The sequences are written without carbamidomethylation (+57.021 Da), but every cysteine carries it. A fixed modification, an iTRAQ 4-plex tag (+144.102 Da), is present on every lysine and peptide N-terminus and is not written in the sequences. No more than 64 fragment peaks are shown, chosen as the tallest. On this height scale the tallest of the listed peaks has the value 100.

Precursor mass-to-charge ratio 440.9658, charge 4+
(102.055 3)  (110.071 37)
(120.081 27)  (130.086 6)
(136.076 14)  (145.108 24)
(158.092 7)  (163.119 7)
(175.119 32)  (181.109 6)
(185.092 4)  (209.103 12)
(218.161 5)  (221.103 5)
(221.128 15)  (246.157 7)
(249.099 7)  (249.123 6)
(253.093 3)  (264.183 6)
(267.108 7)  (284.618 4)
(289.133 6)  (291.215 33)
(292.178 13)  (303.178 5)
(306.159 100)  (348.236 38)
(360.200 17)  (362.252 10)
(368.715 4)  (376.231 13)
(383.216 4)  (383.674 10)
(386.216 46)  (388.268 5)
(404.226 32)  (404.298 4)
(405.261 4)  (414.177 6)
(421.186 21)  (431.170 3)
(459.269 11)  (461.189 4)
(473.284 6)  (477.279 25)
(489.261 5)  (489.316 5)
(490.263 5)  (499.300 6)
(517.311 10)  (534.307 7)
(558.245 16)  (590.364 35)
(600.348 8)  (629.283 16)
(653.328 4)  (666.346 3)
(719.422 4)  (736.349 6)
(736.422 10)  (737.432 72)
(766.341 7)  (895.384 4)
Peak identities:
m/z 306.159: y2
m/z 386.216: b3-18
m/z 110.071: H immonium
m/z 175.119: y1
m/z 404.226: b3
m/z 120.081: F immonium
m/z 145.108: intact tag
m/z 421.186: y3
m/z 558.245: y4
m/z 629.283: y5
m/z 221.128: internal-TF-28
m/z 376.231: a3
m/z 209.103: internal-HA
m/z 383.674: y6^2
m/z 517.311: b4
m/z 600.348: b5-18
m/z 766.341: y6
m/z 267.108: internal-EH
m/z 249.099: internal-EH-18
m/z 246.157: b1
m/z 158.092: y1-17
m/z 249.123: internal-TF
m/z 414.177: internal-FEH
m/z 499.300: b4-18
m/z 289.133: y2-17
m/z 181.109: internal-HA-28
m/z 489.316: a4
m/z 303.178: b2
m/z 218.161: a1
m/z 461.189: internal-HAHN[Deamidated]
m/z 895.384: y7
m/z 102.055: E immonium
m/z 253.093: internal-HN[Deamidated]
Sequences that fit:
  TGTITTFEHAHN[Deamidated]MR [confident]
Modified residues: deamidation on N12
Theoretical neutral mass: 1759.8434 Da
Mass error: -5.2 ppm
From protein: Elongation factor 2 (Eef2, P58252)
Location: 482-495
Precursor neutral mass: 1759.834 Da
Residues the ladder does not order: T5-F7

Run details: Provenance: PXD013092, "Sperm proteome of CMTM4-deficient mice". The biological source of the sample is Mus musculus. Sample details: material: sperm; itraq mix: Cmtm4 knockout and wild type. Digestion protease: trypsin. The experiment used Q Exactive as its mass spectrometer.